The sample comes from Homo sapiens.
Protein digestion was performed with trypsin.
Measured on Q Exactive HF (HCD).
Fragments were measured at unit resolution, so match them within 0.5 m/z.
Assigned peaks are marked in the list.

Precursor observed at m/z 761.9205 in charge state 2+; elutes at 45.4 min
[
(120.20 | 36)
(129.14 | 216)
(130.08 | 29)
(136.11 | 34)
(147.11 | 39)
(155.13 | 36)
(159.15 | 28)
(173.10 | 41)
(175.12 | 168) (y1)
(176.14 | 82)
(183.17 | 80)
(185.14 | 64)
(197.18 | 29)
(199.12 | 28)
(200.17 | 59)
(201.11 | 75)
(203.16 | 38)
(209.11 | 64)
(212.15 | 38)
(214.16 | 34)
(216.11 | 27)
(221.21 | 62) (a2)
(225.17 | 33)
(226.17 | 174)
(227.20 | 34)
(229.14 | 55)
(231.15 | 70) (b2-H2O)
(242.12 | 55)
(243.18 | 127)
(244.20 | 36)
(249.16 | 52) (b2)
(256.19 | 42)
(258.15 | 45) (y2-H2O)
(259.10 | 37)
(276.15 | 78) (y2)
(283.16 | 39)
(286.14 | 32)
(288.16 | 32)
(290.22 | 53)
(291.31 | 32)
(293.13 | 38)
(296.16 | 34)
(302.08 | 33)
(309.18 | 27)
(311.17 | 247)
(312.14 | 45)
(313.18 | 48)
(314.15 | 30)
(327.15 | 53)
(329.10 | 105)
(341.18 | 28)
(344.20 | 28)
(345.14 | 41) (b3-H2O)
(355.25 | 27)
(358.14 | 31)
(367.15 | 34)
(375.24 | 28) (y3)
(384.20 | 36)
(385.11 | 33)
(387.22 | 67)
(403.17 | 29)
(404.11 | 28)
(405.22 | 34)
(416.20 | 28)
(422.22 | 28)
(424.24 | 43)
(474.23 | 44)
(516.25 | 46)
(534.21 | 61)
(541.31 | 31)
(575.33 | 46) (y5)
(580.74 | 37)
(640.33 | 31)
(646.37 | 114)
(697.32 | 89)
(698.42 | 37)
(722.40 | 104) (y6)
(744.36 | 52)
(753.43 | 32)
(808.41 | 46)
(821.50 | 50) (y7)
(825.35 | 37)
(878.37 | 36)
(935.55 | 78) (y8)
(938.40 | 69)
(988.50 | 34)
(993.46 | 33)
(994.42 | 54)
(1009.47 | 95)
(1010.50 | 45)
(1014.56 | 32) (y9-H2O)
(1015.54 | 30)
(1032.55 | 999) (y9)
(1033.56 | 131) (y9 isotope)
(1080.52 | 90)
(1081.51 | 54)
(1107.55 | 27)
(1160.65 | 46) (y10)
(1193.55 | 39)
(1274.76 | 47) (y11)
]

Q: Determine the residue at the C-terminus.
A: The residue is arginine (R).

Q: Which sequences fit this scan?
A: FTNKPNVFTVVTR, high